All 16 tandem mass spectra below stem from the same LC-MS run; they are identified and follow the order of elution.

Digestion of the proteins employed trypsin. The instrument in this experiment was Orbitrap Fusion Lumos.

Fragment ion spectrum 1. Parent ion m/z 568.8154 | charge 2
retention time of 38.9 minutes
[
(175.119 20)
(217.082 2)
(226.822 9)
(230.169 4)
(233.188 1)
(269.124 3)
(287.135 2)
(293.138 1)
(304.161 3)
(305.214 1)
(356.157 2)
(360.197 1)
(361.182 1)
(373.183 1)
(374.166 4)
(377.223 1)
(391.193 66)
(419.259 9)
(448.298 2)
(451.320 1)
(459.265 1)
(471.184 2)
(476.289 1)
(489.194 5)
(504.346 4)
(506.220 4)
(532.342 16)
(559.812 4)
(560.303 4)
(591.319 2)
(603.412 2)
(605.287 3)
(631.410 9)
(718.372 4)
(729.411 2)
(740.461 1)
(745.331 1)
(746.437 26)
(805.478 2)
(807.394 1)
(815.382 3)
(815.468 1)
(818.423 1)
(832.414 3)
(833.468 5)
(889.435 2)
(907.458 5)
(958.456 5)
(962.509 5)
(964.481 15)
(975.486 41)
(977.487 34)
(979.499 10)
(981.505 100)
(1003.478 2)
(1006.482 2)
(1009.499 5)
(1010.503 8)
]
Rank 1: (+304.21)-NLVDSER
Posterior probability: 99%
PTMs: a TMTpro tag on the N-terminus; Bond coverage: 6 of 6; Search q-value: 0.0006; Residues whose order the peaks leave open: none
Assigned peaks: 175.119 y1 | 217.082 internal SE | 287.135 y2-NH3 | 304.161 y2 | 305.214 whole tag | 373.183 y3-H2O | 374.166 y3-NH3 | 391.193 y3 | 419.259 b1 | 489.194 y4-NH3 | 504.346 a2 | 506.220 y4 | 532.342 b2 | 559.812 prec-H2O²⁺ | 560.303 prec-NH3²⁺ | 603.412 a3 | 605.287 y5 | 631.410 b3 | 718.372 y6 | 729.411 b4-NH3 | 746.437 b4 | 805.478 a5 | 833.468 b5 | 962.509 b6

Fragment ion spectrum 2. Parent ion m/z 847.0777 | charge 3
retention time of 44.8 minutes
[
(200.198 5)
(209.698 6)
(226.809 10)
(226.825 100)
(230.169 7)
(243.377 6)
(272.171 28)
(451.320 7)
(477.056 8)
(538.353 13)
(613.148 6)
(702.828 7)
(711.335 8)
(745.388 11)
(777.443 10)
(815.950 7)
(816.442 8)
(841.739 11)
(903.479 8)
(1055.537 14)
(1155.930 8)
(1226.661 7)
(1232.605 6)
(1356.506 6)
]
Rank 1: (+304.21)-GNTSLYDHNDNTSDYSK(+304.21)
Posterior probability: 90%
PTMs: a TMTpro tag on the N-terminus and a TMTpro tag on K17; Bond coverage: 7 of 16; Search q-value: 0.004; Residues whose order the peaks leave open: G1-L5, Y6-D7, H8-D10, N11-T12, D14-Y15
Assigned peaks: 451.320 y1 | 538.353 y2 | 702.828 b10-NH3²⁺ | 711.335 b10²⁺ | 777.443 b5 | 816.442 y4 | 903.479 y5 | 1055.537 b7

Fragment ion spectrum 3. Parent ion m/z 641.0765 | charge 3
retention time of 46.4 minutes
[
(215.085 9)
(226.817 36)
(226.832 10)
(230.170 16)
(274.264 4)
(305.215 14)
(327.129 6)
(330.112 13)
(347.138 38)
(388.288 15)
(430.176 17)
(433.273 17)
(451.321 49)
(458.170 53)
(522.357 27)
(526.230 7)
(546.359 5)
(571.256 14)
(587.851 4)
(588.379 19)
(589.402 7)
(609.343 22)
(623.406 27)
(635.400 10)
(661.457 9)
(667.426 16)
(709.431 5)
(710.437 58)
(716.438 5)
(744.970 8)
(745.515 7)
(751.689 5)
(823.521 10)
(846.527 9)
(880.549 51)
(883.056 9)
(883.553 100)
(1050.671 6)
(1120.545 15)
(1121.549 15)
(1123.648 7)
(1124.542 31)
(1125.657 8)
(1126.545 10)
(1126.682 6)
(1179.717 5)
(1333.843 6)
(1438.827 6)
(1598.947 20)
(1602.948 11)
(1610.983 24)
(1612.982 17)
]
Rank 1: (+304.21)-QLNK(+304.21)LQHK(+304.21)
Posterior probability: 90%
PTMs: a TMTpro tag on the N-terminus, a TMTpro tag on K4 and a TMTpro tag on K8; Bond coverage: 5 of 7; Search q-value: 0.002; Residues whose order the peaks leave open: N3-L5
Assigned peaks: 305.215 whole tag | 433.273 b1 | 451.321 y1 | 546.359 b2 | 588.379 y2 | 635.400 prec-NH3³⁺ | 667.426 b6²⁺ | 716.438 y3 | 1333.843 b6

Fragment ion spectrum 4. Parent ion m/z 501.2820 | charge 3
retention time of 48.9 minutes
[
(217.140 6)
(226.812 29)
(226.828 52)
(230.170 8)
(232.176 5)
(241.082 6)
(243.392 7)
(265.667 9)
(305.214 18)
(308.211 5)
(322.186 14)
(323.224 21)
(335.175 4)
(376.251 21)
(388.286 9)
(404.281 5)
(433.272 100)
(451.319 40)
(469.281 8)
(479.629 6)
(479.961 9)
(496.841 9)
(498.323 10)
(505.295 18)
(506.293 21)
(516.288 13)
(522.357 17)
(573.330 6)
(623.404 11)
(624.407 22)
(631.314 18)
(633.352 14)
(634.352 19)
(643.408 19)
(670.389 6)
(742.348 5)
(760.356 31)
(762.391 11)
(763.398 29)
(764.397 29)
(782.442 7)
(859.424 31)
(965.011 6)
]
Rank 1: (+304.21)-QPLVEDNNIR
Posterior probability: 99%
PTMs: a TMTpro tag on the N-terminus; Bond coverage: 5 of 9; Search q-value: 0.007; Residues whose order the peaks leave open: P2-L3, N7-R10
Assigned peaks: 305.214 whole tag | 433.272 b1 | 516.288 y4 | 631.314 y5 | 643.408 b3 | 742.348 y6-H2O | 760.356 y6 | 859.424 y7

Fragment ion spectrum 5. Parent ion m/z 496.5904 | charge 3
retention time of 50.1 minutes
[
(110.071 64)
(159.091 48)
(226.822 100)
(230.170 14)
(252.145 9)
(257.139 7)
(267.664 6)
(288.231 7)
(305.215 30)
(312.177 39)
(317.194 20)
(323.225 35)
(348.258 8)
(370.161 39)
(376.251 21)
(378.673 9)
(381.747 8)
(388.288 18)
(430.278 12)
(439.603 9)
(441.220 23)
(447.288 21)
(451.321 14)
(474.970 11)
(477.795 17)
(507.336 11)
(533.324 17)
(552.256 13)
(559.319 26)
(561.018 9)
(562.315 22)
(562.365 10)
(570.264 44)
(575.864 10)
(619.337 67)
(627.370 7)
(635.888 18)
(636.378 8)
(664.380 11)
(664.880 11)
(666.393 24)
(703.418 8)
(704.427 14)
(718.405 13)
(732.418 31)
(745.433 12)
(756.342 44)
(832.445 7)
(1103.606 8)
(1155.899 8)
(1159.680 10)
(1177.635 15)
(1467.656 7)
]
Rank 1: (+304.21)-AADGLWEEHR
Posterior probability: 99%
PTMs: a TMTpro tag on the N-terminus; Bond coverage: 8 of 9; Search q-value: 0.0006; Residues whose order the peaks leave open: H9-R10
Assigned peaks: 110.071 Imm-H | 159.091 Imm-W | 305.215 whole tag | 312.177 y2 | 348.258 a1 | 370.161 y5-NH3²⁺ | 376.251 b1 | 378.673 y5²⁺ | 441.220 y3 | 447.288 b2 | 552.256 y4-H2O | 562.315 b3 | 570.264 y4 | 619.337 b4 | 704.427 a5 | 732.418 b5 | 756.342 y5

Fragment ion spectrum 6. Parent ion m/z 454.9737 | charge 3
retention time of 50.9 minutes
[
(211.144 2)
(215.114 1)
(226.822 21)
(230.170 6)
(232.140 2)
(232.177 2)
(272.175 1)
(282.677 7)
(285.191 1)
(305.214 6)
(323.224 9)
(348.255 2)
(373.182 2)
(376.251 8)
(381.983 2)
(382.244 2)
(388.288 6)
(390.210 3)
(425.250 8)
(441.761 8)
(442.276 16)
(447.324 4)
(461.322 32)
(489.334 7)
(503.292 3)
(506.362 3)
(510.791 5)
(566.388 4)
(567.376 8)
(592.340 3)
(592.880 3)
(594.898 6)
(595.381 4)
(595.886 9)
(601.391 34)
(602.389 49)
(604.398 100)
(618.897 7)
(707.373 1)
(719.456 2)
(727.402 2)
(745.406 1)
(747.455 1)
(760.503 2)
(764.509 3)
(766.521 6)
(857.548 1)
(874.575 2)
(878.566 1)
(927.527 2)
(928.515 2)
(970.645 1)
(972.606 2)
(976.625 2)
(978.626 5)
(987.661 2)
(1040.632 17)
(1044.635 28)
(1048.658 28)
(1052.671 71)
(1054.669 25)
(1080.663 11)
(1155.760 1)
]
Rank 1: (+304.21)-ALK(+304.21)PLGR
Posterior probability: 90%
PTMs: a TMTpro tag on the N-terminus and a TMTpro tag on K3; Bond coverage: 5 of 6; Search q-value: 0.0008; Residues whose order the peaks leave open: P4-L5
Assigned peaks: 215.114 y2-NH3 | 232.140 y2 | 305.214 whole tag | 348.255 a1 | 376.251 b1 | 425.250 y4-NH3 | 442.276 y4 | 461.322 b3²⁺ | 489.334 b2 | 566.388 b5²⁺ | 594.898 b6²⁺ | 857.548 y5-NH3 | 874.575 y5 | 987.661 y6

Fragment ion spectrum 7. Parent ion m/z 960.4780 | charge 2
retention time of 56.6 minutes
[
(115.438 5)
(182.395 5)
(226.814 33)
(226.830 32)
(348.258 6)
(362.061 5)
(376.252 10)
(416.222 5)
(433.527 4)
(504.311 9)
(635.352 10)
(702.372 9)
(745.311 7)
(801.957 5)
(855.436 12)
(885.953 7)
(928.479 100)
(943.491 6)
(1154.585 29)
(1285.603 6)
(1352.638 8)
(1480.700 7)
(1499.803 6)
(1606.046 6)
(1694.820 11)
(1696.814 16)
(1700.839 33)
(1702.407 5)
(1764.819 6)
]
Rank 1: (+304.21)-AQM(+15.99)DGLEGYPVYTR
Posterior probability: 90%
PTMs: a TMTpro tag on the N-terminus and oxidation on M3; Bond coverage: 5 of 13; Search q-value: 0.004; Residues whose order the peaks leave open: M3-D4, G5-E7, G8-Y9, P10-R14
Assigned peaks: 348.258 a1 | 376.252 b1 | 504.311 b2 | 635.352 y5 | 702.372 b4-CH4SO | 855.436 y7 | 928.479 prec-CH4SO²⁺ | 1154.585 y10 | 1285.603 b9 | 1480.700 y13-CH4SO

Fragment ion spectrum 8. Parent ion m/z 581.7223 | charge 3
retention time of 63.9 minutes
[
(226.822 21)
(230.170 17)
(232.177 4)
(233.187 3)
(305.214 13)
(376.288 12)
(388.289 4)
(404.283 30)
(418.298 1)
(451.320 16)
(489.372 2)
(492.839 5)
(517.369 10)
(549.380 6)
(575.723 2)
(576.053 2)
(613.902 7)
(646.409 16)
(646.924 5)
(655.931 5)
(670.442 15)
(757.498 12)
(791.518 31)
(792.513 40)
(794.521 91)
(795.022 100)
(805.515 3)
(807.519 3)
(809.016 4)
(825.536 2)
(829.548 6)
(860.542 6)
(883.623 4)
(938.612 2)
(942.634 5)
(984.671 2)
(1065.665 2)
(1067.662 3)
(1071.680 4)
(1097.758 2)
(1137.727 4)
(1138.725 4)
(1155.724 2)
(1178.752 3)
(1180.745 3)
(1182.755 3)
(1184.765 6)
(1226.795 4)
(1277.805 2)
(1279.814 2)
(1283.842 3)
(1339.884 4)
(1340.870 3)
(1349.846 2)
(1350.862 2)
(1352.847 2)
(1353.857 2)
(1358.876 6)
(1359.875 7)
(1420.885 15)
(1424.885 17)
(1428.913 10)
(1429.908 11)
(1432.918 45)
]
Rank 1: (+304.21)-VIELTK(+304.21)K(+304.21)
Posterior probability: 98%
PTMs: a TMTpro tag on the N-terminus, a TMTpro tag on K6 and a TMTpro tag on K7; Bond coverage: 6 of 6; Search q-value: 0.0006; Residues whose order the peaks leave open: none
Assigned peaks: 305.214 whole tag | 376.288 a1 | 404.283 b1 | 451.320 y1 | 489.372 a2 | 492.839 y3²⁺ | 517.369 b2 | 549.380 y4²⁺ | 575.723 prec-H2O³⁺ | 576.053 prec-NH3³⁺ | 613.902 y5²⁺ | 646.409 b3 | 646.924 b6²⁺ | 670.442 y6²⁺ | 860.542 b5 | 883.623 y2 | 984.671 y3 | 1097.758 y4 | 1226.795 y5 | 1339.884 y6

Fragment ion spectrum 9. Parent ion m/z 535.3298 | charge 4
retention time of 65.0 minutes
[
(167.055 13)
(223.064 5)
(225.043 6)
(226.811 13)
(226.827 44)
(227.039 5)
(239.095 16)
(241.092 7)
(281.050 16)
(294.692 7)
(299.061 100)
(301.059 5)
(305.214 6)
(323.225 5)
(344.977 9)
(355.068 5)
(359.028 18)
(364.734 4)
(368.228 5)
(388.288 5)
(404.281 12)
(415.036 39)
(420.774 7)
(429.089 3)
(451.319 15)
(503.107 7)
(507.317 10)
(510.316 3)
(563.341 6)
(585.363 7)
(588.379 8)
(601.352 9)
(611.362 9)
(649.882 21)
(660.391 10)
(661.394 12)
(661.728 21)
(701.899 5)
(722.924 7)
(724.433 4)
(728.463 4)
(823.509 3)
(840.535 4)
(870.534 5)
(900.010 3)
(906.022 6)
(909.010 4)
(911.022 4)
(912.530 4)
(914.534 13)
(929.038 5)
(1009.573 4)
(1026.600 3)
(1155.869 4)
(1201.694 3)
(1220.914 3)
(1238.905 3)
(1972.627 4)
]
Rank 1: (+304.21)-K(+304.21)FEVGEVITVRPR
Posterior probability: 90%
PTMs: a TMTpro tag on the N-terminus and a TMTpro tag on K1; Bond coverage: 4 of 12; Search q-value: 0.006; Residues whose order the peaks leave open: K1-E3, V7-R13
Assigned peaks: 305.214 whole tag | 420.774 y7²⁺ | 507.317 b3²⁺ | 510.316 y4-NH3 | 563.341 y10²⁺ | 585.363 b5²⁺ | 611.362 y5-NH3 | 649.882 b6²⁺ | 823.509 y7-NH3 | 840.535 y7 | 1009.573 y9-NH3 | 1026.600 y9

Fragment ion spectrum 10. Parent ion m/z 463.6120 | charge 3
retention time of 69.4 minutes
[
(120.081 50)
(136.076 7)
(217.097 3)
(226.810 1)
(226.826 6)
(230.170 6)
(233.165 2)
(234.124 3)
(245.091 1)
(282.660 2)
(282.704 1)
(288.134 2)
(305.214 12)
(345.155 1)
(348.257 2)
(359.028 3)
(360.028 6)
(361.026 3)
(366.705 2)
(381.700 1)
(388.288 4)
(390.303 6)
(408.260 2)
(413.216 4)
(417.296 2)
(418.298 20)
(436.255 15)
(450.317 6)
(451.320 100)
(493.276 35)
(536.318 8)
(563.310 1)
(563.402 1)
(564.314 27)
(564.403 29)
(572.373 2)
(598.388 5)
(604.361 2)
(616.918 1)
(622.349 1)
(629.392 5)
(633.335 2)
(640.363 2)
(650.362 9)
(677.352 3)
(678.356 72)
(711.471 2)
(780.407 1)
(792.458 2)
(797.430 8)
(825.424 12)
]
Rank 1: (+304.21)-MGANFLK(+304.21)
Posterior probability: 99%
PTMs: a TMTpro tag on the N-terminus and a TMTpro tag on K7; Bond coverage: 6 of 6; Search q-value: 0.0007; Residues whose order the peaks leave open: none
Assigned peaks: 120.081 Imm-F | 282.704 y2²⁺ | 305.214 whole tag | 408.260 a1 | 436.255 b1 | 451.320 y1 | 493.276 b2 | 536.318 a3 | 564.314 b3 | 564.403 y2 | 650.362 a4 | 678.356 b4 | 711.471 y3 | 797.430 a5 | 825.424 b5

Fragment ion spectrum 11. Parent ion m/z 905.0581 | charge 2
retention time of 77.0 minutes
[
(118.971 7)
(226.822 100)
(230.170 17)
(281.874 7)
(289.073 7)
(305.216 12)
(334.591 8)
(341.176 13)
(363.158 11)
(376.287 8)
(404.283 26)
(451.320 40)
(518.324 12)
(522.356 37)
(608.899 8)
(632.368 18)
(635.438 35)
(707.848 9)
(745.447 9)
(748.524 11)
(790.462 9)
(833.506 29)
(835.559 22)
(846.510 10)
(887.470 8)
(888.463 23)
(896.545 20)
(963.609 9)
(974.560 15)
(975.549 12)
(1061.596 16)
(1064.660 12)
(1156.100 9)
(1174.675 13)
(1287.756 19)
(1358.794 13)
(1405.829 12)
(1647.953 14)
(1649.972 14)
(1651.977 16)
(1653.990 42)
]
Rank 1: (+304.21)-VNNLTQSILAK(+304.21)
Posterior probability: 99%
PTMs: a TMTpro tag on the N-terminus and a TMTpro tag on K11; Bond coverage: 10 of 10; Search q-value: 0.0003; Residues whose order the peaks leave open: none
Assigned peaks: 305.216 whole tag | 376.287 a1 | 404.283 b1 | 451.320 y1 | 518.324 b2 | 522.356 y2 | 632.368 b3 | 635.438 y3 | 745.447 b4 | 748.524 y4 | 835.559 y5 | 896.545 prec-NH3²⁺ | 963.609 y6 | 974.560 b6 | 1061.596 b7 | 1064.660 y7 | 1174.675 b8 | 1287.756 b9 | 1358.794 b10 | 1405.829 y10

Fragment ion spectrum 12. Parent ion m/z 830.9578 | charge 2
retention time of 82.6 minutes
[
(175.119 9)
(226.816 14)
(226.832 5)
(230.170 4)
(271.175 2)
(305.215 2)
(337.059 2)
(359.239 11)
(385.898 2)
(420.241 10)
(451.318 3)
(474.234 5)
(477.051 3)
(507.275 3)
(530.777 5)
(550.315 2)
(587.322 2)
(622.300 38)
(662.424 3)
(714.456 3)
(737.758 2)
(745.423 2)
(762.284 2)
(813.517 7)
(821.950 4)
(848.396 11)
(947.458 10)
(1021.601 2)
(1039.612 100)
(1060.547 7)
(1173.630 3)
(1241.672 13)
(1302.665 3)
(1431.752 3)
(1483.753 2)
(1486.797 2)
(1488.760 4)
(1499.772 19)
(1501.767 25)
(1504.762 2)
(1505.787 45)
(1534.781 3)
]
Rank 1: (+304.21)-DSDPEVLLEAIR
Posterior probability: 99%
PTMs: a TMTpro tag on the N-terminus; Bond coverage: 9 of 11; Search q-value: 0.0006; Residues whose order the peaks leave open: P4-E5, A10-I11
Assigned peaks: 175.119 y1 | 271.175 y2-NH3 | 305.215 whole tag | 359.239 y3 | 420.241 b1 | 507.275 b2 | 622.300 b3 | 714.456 y6 | 813.517 y7 | 821.950 prec-H2O²⁺ | 848.396 b5 | 947.458 b6 | 1021.601 y9-H2O | 1039.612 y9 | 1060.547 b7 | 1173.630 b8 | 1241.672 y11 | 1302.665 b9 | 1486.797 b11

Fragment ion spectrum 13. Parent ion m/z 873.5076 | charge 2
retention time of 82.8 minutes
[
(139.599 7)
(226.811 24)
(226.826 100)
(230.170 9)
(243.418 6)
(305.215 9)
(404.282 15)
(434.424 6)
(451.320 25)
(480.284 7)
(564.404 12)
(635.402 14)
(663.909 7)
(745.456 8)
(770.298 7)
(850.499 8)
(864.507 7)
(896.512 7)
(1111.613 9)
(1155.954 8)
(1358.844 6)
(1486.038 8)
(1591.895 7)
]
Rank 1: (+304.21)-VIFADFNPSK(+304.21)
Posterior probability: 90%
PTMs: a TMTpro tag on the N-terminus and a TMTpro tag on K10; Bond coverage: 4 of 9; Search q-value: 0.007; Residues whose order the peaks leave open: I2-D5, F6-N7, P8-S9
Assigned peaks: 305.215 whole tag | 404.282 b1 | 451.320 y1 | 635.402 y3 | 850.499 b5 | 864.507 prec-H2O²⁺ | 896.512 y5 | 1111.613 b7

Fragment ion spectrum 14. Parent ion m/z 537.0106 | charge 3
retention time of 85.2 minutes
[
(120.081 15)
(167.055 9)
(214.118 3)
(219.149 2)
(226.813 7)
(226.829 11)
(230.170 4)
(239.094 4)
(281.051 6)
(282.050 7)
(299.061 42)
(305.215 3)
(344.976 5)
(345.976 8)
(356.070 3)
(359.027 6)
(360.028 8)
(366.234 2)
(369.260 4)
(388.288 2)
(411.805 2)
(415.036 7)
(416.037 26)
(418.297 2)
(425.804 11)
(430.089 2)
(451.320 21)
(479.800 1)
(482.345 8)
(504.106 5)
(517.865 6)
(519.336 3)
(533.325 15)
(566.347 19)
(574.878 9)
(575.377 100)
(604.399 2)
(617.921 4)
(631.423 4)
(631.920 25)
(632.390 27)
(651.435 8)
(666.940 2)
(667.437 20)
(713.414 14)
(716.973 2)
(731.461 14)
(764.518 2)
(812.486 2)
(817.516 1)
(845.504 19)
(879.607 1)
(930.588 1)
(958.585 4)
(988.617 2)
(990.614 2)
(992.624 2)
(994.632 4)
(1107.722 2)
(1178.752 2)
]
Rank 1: (+304.21)-LDVVNLISK(+304.21)
Posterior probability: 99%
PTMs: a TMTpro tag on the N-terminus and a TMTpro tag on K9; Bond coverage: 7 of 8; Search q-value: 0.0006; Residues whose order the peaks leave open: I7-S8
Assigned peaks: 305.215 whole tag | 418.297 b1 | 451.320 y1 | 533.325 b2 | 604.399 a3 | 632.390 b3 | 651.435 y3 | 731.461 b4 | 764.518 y4 | 845.504 b5 | 930.588 a6 | 958.585 b6

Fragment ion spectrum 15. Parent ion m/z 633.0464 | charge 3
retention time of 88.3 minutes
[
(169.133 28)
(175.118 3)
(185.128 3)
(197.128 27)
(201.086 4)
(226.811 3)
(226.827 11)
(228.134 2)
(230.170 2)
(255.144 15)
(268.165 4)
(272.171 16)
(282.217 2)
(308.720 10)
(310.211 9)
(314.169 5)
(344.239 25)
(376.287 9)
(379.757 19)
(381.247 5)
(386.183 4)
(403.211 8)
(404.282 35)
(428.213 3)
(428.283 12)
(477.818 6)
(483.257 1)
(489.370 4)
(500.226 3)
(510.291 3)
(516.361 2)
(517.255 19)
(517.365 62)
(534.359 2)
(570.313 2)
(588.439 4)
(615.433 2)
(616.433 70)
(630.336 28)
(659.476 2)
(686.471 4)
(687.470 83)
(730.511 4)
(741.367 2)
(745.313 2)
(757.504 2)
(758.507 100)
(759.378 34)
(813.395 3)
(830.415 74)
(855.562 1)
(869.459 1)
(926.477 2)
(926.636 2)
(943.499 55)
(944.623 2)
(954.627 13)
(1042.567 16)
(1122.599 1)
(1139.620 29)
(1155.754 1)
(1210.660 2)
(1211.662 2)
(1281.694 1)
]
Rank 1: (+304.21)-VIVAAPVIAELNMPR
Posterior probability: 99%
PTMs: a TMTpro tag on the N-terminus; Bond coverage: 14 of 14; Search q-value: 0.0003; Residues whose order the peaks leave open: none
Assigned peaks: 169.133 internal PV-CO | 175.118 y1 | 185.128 internal IA | 197.128 internal PV | 201.086 internal AE | 228.134 internal LN | 255.144 y2-NH3 | 268.165 internal APV | 272.171 y2 | 310.211 internal PVI | 314.169 internal IAE | 376.287 a1 | 381.247 internal APVI | 386.183 y3-NH3 | 403.211 y3 | 404.282 b1 | 428.213 internal AELN | 489.370 a2 | 500.226 y4-NH3 | 510.291 internal PVIAE | 517.255 y4 | 517.365 b2 | 570.313 y10²⁺ | 588.439 a3 | 616.433 b3 | 630.336 y5 | 659.476 a4 | 687.470 b4 | 730.511 a5 | 741.367 y6-H2O | 758.507 b5 | 759.378 y6 | 813.395 y7-NH3 | 830.415 y7 | 855.562 b6 | 926.477 y8-NH3 | 926.636 a7 | 943.499 y8 | 954.627 b7 | 1042.567 y9 | 1122.599 y10-NH3 | 1139.620 y10 | 1210.660 y11 | 1211.662 y11 13C | 1281.694 y12

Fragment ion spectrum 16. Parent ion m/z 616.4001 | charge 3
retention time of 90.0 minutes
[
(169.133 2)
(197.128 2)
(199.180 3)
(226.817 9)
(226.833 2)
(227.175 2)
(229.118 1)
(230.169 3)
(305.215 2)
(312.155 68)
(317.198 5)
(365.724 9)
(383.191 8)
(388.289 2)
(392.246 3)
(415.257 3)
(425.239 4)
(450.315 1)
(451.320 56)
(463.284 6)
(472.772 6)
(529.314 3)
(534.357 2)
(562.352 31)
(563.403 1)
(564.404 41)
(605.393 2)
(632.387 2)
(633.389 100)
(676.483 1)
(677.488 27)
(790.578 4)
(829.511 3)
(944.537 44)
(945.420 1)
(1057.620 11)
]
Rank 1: (+304.21)-SAVAPVDLILLK(+304.21)
Posterior probability: 99%
PTMs: a TMTpro tag on the N-terminus and a TMTpro tag on K12; Bond coverage: 10 of 11; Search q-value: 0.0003; Residues whose order the peaks leave open: P5-V6
Assigned peaks: 169.133 internal PV-CO | 197.128 internal PV | 199.180 internal LI-CO | 227.175 internal LI | 229.118 internal DL | 305.215 whole tag | 312.155 internal PVD | 383.191 internal APVD | 392.246 b1 | 425.239 internal PVDL | 451.320 y1 | 463.284 b2 | 534.357 a3 | 562.352 b3 | 564.404 y2 | 605.393 a4 | 633.389 b4 | 677.488 y3 | 790.578 y4 | 829.511 b6 | 944.537 b7 | 1057.620 b8